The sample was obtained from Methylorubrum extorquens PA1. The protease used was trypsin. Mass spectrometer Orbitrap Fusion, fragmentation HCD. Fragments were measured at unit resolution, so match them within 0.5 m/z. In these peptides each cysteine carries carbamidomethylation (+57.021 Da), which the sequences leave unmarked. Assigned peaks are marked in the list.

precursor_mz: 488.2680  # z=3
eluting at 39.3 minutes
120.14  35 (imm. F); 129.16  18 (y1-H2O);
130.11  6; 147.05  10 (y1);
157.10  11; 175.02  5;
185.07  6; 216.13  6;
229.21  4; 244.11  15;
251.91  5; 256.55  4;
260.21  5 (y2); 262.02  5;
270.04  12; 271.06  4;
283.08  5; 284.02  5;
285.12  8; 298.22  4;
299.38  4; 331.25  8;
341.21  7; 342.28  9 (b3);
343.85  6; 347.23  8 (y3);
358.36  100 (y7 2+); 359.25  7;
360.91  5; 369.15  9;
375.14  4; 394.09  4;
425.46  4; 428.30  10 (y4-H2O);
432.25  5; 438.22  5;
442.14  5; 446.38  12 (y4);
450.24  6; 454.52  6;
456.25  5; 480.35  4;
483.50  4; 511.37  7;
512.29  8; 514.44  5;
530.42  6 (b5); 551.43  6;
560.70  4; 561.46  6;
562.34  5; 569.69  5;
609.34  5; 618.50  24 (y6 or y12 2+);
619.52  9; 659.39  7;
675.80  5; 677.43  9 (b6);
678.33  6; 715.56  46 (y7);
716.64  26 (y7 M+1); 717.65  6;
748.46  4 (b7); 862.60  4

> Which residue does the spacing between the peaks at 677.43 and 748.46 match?
The match is alanine (A): gap 71.03, residue mass 71.04.

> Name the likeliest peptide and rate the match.
VKNTSFAPGDVSIK
Estimated confidence: high
Other candidates: none in contention

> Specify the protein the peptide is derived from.
Acetyl-coenzyme A synthetase (acsA, A9W5V0), residues 54 to 67.

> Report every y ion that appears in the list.
y1, y2, y3, y4 and y7.

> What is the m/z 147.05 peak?
That's y1 at m/z 147.05, in other words the last residue (K), charge 1+.

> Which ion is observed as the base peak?
The m/z 358.36 peak is y7 2+, meaning the last 7 residues (PGDVSIK), charge 2+.